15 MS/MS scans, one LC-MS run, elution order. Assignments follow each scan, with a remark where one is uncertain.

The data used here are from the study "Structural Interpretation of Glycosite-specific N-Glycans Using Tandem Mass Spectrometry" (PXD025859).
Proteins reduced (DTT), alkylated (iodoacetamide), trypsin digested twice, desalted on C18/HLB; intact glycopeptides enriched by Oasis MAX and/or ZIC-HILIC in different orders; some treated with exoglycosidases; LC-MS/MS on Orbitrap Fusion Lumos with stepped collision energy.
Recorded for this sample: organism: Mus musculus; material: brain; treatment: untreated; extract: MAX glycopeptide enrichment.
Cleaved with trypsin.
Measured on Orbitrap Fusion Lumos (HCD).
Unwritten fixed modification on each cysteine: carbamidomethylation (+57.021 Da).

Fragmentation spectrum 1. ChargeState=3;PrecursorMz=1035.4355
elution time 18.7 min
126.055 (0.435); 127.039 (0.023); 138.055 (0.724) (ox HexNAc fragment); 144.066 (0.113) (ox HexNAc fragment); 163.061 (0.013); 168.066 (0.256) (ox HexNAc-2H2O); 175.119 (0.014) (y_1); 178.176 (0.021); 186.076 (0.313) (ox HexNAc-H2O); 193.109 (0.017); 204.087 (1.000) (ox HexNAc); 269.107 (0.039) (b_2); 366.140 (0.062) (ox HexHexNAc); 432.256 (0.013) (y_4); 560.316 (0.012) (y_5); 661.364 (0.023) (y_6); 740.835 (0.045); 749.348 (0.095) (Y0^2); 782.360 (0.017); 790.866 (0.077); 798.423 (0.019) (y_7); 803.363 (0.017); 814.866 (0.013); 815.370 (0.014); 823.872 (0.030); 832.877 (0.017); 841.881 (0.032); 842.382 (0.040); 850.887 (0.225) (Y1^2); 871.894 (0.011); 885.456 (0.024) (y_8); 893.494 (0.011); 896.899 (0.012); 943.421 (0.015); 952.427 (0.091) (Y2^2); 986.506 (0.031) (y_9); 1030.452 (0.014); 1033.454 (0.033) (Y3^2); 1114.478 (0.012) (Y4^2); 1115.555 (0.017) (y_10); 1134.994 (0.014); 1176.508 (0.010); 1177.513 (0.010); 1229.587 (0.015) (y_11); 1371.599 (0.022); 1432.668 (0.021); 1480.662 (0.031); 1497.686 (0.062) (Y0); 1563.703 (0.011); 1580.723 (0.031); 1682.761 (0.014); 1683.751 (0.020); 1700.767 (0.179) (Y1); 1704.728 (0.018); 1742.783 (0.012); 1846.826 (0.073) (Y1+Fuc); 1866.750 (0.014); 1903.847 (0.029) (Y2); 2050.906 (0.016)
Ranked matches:
1. HMN[Glycan:HexNAc4Hex4Fuc1]ETSHTQGSLR (90%)

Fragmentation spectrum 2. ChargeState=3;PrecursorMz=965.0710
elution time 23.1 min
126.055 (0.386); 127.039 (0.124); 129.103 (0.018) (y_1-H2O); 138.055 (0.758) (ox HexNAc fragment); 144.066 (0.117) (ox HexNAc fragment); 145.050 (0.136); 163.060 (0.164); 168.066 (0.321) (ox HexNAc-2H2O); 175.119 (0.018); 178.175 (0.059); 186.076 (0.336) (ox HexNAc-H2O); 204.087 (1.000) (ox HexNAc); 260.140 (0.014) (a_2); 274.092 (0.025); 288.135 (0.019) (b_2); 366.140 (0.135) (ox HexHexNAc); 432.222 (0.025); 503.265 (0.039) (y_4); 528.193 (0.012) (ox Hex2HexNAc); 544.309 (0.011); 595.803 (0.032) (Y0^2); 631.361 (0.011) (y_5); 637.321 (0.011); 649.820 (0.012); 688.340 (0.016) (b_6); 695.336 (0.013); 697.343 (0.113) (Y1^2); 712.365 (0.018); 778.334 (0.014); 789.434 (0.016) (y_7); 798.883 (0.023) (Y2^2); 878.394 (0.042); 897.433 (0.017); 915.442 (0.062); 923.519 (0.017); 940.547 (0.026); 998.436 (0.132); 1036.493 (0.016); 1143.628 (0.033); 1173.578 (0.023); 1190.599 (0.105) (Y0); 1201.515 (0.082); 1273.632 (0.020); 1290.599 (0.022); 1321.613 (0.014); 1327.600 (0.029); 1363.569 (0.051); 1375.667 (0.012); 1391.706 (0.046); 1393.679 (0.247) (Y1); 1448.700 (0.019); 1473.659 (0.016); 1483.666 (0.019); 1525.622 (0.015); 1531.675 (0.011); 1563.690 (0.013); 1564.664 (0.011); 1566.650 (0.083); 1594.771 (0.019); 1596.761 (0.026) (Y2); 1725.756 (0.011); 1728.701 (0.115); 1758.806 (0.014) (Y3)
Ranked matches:
1. TWN[Glycan:HexNAc2Hex8]GTKPVCK (90%)

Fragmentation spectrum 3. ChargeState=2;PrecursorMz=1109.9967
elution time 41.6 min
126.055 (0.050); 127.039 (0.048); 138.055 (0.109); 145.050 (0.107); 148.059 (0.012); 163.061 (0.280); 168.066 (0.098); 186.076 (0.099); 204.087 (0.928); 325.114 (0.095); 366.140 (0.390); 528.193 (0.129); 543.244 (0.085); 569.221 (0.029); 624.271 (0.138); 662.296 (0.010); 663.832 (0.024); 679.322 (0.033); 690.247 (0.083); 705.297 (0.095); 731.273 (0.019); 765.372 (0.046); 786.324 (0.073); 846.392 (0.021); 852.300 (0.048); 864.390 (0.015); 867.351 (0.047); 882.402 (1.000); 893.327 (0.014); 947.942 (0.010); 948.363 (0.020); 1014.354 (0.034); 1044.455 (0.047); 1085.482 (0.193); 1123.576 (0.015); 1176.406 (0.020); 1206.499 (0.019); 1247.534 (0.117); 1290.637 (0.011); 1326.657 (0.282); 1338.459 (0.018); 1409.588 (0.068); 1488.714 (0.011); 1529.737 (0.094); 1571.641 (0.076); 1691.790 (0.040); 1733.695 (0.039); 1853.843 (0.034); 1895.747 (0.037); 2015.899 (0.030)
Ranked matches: not identified

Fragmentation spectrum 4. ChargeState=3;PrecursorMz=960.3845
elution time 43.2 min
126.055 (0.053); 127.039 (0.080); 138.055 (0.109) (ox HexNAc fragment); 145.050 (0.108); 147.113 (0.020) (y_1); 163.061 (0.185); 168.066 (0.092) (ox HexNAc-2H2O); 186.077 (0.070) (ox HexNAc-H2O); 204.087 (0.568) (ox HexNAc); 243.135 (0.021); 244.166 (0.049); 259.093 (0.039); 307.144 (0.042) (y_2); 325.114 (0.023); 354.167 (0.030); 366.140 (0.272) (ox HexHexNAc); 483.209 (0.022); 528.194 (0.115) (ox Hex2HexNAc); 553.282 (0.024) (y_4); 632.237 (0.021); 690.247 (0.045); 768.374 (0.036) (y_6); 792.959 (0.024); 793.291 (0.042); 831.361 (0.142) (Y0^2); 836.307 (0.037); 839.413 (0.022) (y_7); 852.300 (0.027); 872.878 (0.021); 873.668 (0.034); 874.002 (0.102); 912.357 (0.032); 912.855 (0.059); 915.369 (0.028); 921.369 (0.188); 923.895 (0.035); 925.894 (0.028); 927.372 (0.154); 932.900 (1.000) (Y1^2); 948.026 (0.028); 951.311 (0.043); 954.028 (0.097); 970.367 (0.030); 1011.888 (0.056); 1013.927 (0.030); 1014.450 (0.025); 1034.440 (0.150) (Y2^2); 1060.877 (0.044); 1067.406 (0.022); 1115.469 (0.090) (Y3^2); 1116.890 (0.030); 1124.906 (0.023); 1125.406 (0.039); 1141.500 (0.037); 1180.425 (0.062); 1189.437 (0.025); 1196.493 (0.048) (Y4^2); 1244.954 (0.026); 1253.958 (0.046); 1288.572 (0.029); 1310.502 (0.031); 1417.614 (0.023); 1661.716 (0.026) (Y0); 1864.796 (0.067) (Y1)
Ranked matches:
1. TCVSN[Glycan:HexNAc2Hex5]CTASQFVCK picked at isotope +1 (90%)

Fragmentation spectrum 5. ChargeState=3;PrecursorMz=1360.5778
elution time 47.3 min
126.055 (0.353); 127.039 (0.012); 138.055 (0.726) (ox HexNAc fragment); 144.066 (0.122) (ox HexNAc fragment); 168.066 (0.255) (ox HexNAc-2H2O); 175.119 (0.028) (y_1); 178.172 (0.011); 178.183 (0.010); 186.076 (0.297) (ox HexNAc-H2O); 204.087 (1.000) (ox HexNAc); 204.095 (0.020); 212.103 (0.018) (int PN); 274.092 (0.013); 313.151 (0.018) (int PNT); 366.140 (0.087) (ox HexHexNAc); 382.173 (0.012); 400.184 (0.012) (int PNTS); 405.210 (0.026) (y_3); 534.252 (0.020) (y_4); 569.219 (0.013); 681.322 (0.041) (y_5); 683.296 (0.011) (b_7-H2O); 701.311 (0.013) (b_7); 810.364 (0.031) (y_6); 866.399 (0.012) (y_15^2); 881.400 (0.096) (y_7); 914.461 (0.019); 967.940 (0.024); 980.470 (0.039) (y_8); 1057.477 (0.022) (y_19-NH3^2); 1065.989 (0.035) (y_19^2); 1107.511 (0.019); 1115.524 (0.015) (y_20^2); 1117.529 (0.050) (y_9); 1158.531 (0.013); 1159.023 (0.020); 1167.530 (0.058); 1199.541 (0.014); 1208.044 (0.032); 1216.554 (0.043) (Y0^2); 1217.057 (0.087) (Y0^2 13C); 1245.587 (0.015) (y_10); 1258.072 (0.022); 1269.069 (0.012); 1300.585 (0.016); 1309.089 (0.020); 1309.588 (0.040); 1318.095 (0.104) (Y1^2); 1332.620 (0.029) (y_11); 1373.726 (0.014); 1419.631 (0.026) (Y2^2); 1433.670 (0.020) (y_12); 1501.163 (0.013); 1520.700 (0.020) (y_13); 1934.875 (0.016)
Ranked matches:
1. SDVPNTSPNSTSQHVAEFETER carrying about 1648 Da of N-glycan of unsettled composition (90%)

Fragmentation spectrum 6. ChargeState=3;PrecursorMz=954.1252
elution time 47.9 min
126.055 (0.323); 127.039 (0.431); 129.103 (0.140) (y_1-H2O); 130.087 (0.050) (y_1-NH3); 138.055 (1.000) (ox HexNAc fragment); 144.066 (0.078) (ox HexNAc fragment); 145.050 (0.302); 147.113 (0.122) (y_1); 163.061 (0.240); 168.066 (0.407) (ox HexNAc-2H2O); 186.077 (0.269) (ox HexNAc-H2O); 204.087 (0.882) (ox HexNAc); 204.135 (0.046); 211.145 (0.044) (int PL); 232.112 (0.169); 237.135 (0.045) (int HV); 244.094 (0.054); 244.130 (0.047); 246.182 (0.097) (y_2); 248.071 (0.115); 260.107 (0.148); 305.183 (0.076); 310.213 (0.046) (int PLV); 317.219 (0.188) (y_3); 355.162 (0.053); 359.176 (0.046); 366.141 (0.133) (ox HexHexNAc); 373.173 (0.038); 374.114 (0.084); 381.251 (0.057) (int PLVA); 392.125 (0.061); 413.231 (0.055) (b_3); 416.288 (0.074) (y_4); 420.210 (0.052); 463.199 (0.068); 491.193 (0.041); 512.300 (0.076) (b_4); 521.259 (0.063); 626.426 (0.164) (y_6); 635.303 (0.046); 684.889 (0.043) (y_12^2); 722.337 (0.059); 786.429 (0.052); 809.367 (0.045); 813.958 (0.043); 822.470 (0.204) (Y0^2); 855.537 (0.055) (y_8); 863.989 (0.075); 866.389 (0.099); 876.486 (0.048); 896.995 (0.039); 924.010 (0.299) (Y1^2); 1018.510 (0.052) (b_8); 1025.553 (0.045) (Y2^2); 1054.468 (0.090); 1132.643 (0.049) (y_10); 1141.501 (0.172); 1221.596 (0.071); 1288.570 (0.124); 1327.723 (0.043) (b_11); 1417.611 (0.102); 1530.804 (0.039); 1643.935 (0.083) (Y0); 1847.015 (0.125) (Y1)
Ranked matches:
1. KFHVN[Glycan:HexNAc2Hex5]YTQPLVAVK (90%)

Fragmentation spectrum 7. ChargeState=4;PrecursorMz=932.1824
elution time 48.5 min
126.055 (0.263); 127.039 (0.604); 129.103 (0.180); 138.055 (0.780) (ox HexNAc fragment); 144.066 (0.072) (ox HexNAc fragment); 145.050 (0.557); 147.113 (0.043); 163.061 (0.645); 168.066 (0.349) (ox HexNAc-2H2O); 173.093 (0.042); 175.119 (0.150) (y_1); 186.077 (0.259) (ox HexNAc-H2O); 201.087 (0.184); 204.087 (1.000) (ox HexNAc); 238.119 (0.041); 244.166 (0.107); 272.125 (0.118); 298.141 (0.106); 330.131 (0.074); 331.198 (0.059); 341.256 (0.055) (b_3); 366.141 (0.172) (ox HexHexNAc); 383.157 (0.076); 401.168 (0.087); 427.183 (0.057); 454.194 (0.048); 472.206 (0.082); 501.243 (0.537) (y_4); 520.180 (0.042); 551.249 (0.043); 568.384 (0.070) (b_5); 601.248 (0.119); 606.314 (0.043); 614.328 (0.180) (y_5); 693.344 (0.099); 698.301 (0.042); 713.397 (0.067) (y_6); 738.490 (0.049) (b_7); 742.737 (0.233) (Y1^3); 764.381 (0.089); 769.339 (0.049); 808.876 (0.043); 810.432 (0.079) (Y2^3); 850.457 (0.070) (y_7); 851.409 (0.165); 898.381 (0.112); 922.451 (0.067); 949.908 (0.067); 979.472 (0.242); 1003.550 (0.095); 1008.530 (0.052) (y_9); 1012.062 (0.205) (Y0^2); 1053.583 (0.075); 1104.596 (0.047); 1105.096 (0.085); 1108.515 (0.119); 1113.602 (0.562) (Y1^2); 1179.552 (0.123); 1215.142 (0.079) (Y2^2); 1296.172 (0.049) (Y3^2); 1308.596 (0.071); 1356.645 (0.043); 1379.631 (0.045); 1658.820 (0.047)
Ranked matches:
1. KLVQVGIYNGTHVIPNDR with an N-glycan of about 1703 Da, composition not settled (90%)

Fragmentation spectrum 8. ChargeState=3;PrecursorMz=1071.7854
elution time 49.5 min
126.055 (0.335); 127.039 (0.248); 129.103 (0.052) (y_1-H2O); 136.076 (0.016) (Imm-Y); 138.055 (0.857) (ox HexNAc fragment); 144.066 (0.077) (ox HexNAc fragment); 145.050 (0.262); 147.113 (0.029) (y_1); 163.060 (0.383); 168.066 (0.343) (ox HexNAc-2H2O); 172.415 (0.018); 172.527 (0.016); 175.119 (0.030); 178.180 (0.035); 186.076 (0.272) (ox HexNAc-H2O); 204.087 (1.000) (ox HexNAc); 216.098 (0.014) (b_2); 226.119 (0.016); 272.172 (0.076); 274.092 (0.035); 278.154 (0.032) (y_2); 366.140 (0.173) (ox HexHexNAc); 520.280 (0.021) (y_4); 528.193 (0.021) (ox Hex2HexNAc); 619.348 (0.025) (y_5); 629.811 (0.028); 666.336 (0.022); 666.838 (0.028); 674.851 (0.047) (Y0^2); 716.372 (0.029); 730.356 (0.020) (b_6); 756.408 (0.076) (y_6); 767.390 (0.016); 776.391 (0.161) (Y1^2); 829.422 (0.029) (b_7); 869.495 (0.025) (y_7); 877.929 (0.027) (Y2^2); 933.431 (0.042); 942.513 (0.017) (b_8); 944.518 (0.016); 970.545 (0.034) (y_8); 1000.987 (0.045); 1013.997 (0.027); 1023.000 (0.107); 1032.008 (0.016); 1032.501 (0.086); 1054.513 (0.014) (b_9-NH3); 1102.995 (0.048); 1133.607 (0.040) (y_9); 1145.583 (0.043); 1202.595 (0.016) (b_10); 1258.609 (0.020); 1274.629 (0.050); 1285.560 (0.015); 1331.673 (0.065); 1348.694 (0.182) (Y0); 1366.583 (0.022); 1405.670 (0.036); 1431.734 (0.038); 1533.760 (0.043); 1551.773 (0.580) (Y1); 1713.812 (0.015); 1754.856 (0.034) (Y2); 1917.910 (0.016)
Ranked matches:
1. TN[Glycan:HexNAc2Hex9]YTLHVIEMK (90%)

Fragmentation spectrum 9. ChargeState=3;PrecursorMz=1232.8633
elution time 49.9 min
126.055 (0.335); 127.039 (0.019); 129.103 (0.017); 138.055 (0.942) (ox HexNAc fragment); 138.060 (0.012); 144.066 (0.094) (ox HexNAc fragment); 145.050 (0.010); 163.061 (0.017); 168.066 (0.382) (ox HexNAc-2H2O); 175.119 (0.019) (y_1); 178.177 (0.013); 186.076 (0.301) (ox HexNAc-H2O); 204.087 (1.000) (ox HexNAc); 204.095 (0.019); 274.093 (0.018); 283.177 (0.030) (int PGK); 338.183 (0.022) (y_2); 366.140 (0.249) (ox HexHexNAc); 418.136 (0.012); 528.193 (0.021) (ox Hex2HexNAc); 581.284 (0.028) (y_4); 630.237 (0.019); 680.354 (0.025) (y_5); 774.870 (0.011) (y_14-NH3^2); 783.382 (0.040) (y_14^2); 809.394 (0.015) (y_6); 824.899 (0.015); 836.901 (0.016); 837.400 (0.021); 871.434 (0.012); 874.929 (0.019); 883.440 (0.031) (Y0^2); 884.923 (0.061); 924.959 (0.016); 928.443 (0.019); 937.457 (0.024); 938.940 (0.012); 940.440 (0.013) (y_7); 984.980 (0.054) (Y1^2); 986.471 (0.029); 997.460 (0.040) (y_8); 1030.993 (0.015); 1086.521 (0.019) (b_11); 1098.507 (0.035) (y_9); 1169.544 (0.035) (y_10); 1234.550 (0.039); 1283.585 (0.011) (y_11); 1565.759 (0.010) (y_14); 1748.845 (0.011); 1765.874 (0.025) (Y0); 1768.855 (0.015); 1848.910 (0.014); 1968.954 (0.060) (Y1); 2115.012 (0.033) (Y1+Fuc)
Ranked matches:
1. ISPGKN[Glycan:HexNAc4Hex6Fuc1]ATGMEVGWYR (90%)

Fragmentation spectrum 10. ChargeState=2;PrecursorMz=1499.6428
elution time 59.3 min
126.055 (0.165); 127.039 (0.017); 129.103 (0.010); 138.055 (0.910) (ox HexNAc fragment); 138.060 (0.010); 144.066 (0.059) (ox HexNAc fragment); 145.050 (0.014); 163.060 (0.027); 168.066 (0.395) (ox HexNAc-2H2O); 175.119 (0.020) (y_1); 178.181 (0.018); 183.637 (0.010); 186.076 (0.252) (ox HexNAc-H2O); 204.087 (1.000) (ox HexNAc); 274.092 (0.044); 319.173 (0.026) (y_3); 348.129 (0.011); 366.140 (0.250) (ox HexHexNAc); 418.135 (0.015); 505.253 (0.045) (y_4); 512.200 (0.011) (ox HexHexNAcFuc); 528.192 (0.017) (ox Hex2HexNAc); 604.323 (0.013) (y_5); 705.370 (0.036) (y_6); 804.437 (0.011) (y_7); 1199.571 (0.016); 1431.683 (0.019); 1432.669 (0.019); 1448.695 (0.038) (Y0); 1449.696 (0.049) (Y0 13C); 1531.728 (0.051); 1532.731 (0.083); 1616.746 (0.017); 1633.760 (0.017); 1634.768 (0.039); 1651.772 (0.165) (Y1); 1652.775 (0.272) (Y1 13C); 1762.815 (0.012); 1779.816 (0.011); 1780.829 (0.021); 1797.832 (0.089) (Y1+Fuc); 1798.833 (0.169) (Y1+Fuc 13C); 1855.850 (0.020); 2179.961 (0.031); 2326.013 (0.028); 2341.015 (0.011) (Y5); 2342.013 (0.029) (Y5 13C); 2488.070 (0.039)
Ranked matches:
1. ETWNNVTVWGSR carrying about 1550 Da of N-glycan of unsettled composition (90%)

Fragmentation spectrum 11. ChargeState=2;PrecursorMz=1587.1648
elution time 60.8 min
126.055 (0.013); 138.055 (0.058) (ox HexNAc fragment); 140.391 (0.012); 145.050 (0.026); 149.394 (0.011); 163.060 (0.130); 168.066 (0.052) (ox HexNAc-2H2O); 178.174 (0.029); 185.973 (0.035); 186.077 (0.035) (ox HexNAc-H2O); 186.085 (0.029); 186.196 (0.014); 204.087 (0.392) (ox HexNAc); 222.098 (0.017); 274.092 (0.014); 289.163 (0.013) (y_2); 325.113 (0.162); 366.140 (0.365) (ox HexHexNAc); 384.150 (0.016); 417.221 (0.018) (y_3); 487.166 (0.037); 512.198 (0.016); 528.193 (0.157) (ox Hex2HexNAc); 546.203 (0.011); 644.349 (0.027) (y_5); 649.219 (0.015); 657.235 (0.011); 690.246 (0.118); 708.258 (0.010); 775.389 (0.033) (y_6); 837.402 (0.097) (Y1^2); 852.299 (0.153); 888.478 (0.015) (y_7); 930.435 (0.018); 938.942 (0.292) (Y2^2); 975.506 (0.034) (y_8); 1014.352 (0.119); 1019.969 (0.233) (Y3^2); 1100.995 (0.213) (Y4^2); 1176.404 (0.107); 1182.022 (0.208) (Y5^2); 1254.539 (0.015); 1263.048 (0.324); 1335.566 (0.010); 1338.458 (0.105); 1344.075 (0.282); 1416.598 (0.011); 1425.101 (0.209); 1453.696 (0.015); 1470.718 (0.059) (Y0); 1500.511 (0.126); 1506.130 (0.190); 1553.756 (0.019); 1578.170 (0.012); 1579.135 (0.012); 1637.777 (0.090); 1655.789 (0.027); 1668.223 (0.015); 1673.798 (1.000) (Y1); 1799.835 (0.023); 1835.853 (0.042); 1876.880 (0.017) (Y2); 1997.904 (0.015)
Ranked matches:
1. FANYSIMNLQNR plus an N-glycan near 1703 Da; its composition is open (90%)

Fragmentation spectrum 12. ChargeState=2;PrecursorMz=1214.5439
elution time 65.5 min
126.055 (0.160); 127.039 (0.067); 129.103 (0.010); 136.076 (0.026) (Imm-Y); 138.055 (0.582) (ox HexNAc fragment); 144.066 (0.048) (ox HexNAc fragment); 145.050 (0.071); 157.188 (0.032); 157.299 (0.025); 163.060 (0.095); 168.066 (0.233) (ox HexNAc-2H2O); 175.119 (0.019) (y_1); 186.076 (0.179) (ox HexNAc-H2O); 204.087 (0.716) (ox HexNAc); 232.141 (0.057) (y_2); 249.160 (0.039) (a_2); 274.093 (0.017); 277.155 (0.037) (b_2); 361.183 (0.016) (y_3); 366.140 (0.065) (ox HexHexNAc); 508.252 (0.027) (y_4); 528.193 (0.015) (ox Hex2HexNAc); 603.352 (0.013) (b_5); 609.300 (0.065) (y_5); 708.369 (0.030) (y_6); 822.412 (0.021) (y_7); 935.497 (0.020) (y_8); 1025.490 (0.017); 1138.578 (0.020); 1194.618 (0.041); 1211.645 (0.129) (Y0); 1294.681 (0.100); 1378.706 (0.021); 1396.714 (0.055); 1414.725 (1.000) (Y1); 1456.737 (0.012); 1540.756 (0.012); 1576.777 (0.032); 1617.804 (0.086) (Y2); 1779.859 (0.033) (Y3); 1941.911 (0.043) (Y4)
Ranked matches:
1. YLIN[Glycan:HexNAc2Hex5]VTFEGR (90%)

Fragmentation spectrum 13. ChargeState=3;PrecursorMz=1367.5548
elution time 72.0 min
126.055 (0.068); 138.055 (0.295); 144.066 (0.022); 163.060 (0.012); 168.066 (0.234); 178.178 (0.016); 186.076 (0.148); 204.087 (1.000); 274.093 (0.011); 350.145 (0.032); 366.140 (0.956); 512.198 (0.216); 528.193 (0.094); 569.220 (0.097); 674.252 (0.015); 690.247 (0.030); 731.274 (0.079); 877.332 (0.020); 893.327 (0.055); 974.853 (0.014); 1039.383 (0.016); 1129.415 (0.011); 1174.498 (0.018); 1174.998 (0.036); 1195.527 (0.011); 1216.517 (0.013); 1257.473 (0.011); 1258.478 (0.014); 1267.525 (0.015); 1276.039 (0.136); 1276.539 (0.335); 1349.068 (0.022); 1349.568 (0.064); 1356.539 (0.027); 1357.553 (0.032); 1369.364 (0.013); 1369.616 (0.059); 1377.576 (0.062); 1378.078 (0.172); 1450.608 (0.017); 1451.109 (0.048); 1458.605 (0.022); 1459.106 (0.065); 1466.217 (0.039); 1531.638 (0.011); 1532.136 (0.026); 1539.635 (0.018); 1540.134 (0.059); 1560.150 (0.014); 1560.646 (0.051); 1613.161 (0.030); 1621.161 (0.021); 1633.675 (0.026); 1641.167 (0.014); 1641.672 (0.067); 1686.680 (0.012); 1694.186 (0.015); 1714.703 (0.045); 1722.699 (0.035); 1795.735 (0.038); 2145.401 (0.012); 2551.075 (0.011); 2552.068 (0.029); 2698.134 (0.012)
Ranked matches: no confident match

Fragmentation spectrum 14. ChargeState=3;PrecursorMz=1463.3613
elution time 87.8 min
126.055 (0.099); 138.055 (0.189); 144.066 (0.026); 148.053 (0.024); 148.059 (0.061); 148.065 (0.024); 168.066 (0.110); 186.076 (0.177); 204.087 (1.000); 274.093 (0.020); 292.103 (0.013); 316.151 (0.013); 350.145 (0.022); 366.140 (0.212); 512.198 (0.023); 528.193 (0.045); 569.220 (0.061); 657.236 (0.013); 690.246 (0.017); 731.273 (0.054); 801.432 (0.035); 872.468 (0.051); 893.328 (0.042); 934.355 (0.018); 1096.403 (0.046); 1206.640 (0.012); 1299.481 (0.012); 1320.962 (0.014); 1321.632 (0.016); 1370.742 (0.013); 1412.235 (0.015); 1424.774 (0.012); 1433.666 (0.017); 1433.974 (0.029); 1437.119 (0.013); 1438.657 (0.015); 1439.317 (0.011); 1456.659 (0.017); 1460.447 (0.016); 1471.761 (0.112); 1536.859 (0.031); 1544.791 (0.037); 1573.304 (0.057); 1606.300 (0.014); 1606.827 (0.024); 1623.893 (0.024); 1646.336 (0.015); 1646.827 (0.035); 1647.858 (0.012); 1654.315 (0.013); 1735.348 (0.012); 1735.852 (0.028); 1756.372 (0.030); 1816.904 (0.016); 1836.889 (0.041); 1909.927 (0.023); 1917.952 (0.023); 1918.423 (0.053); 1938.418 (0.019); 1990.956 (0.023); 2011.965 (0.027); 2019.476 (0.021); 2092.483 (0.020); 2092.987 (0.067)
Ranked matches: not identified

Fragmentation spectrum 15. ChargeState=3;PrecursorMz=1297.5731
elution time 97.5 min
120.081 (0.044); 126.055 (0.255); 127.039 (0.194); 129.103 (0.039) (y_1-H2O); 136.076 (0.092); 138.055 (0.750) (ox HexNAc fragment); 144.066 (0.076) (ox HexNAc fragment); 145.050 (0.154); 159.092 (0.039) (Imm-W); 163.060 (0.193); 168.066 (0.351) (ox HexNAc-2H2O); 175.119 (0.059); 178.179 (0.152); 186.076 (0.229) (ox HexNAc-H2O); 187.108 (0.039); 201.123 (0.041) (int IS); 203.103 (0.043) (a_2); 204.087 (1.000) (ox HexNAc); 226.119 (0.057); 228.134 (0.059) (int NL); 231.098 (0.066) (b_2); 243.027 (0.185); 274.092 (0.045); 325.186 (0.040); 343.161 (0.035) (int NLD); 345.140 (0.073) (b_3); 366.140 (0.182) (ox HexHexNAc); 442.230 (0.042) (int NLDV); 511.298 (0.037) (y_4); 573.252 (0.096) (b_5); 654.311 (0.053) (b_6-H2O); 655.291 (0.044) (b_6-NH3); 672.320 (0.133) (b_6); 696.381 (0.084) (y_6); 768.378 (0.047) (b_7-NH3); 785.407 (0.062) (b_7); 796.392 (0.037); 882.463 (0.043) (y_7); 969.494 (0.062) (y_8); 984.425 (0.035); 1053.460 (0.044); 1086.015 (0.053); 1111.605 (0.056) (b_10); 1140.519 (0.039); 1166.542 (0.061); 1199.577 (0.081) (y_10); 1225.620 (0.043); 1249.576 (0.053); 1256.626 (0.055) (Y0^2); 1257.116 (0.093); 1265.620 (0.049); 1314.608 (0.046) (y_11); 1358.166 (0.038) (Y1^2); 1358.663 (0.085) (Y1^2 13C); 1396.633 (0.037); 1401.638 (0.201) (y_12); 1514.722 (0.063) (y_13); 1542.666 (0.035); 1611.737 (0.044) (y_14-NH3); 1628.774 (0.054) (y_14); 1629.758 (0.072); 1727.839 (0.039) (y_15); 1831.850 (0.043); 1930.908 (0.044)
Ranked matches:
1. TENLDVIVNISDTESWGQHVQK plus an N-glycan near 1378 Da; its composition is open (90%)